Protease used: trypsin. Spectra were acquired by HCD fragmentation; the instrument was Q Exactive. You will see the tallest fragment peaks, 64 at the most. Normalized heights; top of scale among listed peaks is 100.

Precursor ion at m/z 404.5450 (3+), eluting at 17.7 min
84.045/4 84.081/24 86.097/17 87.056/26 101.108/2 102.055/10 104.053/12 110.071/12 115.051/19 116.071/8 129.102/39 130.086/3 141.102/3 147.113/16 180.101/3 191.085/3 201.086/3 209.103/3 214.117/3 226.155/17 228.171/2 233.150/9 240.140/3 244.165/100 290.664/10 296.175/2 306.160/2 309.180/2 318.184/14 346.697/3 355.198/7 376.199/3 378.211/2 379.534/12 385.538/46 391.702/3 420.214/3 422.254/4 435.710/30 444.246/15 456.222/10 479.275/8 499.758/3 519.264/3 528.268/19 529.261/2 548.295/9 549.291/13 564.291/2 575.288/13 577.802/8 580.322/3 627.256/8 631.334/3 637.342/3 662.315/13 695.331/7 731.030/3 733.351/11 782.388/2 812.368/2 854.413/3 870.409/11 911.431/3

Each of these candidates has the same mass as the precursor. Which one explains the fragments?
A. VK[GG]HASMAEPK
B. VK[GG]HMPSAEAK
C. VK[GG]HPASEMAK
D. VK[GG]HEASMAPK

A, peptide VK[GG]HASMAEPK. Matches among the b and y ions: 12 for A, 6 for B, 6 for C and 7 for D.

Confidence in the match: very high, 99%
Fragment annotation: 244.165 y2, 129.102 y1-H2O, 435.710 y8^2, 84.081 imm(K-NH3), 226.155 y2-H2O, 147.113 y1, 444.246 y4, 662.315 y6, 575.288 y5, 110.071 imm(H), 104.053 imm(M), 733.351 y7, 870.409 y8, 102.055 imm(E), 479.275 b3, 355.198 y3-H2O, 84.045 imm(E-H2O), 637.342 b5, 130.086 y1-NH3, 240.140 b3^2, 420.214 b7^2, 101.108 imm(K)